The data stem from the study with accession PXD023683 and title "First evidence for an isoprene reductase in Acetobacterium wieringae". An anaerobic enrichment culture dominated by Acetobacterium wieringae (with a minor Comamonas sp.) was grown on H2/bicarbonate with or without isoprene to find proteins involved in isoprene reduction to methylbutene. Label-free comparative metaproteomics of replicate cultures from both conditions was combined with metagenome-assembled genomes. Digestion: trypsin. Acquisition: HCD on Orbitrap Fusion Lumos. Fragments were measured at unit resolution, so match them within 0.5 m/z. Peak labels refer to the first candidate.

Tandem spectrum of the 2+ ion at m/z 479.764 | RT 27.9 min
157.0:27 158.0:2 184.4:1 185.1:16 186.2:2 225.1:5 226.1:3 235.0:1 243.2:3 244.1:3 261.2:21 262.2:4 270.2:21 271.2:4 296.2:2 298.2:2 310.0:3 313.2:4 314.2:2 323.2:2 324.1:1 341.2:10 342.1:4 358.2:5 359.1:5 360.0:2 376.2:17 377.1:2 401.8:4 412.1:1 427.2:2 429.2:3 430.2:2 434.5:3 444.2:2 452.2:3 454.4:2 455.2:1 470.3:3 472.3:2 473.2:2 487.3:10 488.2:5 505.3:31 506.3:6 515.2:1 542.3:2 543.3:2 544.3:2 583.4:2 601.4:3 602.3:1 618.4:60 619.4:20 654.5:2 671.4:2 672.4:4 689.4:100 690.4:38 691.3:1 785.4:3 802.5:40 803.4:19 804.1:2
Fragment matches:
y2	261.2
y3	376.2
y4	505.3
y5	618.4
y6	689.4
y7	802.5
y7²⁺	401.8
b2	157.0
b3	270.2
b4	341.2
b5	454.4
b6	583.4
y2-H2O	243.2
y3-H2O	358.2
y3-NH3	359.1
y4-H2O	487.3
y5-NH3	601.4
y6-H2O	671.4
y6-NH3	672.4
y7-NH3	785.4
a4	313.2
y3 isotope	377.1
y4 isotope	506.3
y5-NH3 isotope	602.3
y5 isotope	619.4
y6 isotope	690.4
y7 isotope	803.4
First choice: GVIAIEDNK
ID confidence: secure
Modifications: none; Chemical formula: C41H71N11O15; Bond coverage: 6 of 8; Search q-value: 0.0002; Measured neutral mass: 957.513 Da